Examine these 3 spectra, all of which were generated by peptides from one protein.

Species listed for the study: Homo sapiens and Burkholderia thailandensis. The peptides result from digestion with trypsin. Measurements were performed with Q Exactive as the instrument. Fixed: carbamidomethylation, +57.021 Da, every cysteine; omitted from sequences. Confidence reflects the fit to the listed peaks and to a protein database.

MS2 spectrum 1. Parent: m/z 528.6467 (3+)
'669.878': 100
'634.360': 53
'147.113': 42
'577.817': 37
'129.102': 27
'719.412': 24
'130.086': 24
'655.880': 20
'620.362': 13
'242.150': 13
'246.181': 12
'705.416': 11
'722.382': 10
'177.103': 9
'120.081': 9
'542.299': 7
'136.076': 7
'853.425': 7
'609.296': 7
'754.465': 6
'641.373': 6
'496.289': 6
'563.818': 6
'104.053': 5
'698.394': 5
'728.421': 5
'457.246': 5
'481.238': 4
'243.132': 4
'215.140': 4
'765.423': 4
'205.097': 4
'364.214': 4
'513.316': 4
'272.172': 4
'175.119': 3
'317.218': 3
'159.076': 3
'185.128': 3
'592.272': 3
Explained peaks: 669.88 (b13^2) | 634.36 (b12^2) | 147.11 (y1) | 577.82 (b11^2) | 129.10 (y1-18) | 719.41 (b14^2) | 130.09 (y1-17) | 242.15 (internal VAA) | 246.18 (y2) | 542.30 (b10^2) | 457.25 (b8^2) | 215.14 (internal TL) | 364.21 (b6^2) | 317.22 (y3) | 185.13 (internal AL)
Match: ARETLRGEVAALAVK (confident)

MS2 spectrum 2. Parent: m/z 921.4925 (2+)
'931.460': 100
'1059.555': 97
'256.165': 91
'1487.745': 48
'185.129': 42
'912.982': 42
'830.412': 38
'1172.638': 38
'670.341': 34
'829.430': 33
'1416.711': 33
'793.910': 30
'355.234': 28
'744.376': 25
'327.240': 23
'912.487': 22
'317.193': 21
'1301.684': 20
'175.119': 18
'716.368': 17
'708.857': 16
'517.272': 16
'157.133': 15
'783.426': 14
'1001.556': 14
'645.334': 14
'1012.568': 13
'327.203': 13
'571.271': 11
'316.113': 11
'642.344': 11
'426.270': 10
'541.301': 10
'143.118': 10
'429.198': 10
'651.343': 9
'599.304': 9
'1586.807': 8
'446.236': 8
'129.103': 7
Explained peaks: 931.46 (y9) | 1059.56 (y10) | 256.17 (b3) | 1487.75 (y14) | 185.13 (b2) | 912.98 (p-17^2) | 830.41 (y8) | 1172.64 (y11) | 670.34 (b7) | 829.43 (y16^2) | 1416.71 (y13) | 793.91 (y15^2) | 355.23 (b4) | 744.38 (y14^2) | 327.24 (a4) | 912.49 (p-18^2) | 317.19 (y3) | 1301.68 (y12) | 175.12 (y1) | 716.37 (y7) | 708.86 (y13^2) | 517.27 (y5) | 157.13 (a2) | 783.43 (b8) | 645.33 (y6) | 1012.57 (b10) | 316.11 (internal ADE) | 642.34 (y12-18^2) | 426.27 (b5) | 541.30 (b6) | 429.20 (internal ADEI) | 651.34 (y12^2) | 1586.81 (y15) | 446.24 (y4)
Match: ALAVADEIKTNAQAEAAR (confident)

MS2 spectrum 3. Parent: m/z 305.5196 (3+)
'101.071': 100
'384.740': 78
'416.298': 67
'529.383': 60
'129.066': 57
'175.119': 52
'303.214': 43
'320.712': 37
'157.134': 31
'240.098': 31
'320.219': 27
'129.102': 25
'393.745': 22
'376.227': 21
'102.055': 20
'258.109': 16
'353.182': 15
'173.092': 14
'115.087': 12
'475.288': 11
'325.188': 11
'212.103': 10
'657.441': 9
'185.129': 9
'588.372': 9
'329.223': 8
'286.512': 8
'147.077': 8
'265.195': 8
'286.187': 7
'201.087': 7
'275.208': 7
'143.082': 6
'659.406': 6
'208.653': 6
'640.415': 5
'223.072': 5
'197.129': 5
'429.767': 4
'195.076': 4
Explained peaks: 101.07 (a2) | 384.74 (y6-18^2) | 416.30 (y3) | 529.38 (y4) | 129.07 (b2) | 175.12 (y1) | 303.21 (y2) | 320.71 (y5-17^2) | 240.10 (b3-18) | 393.75 (y6^2) | 102.06 (immonium E) | 258.11 (b3) | 173.09 (internal AE-28) | 657.44 (y5) | 329.22 (y5^2) | 286.51 (y7^3) | 265.20 (y4^2) | 286.19 (y2-17) | 201.09 (internal AE) | 208.65 (y3^2) | 640.42 (y5-17)
Match: GAEQILKR (confident)

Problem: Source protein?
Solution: ATP synthase subunit b (atpF, Q2STE5, Burkholderia thailandensis).

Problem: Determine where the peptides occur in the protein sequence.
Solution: ALAVADEIKTNAQAEAAR (83-100), ARETLRGEVAALAVK (116-130), GAEQILKR (131-138).

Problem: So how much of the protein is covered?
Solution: 26% of the protein: 41 of 156 residues.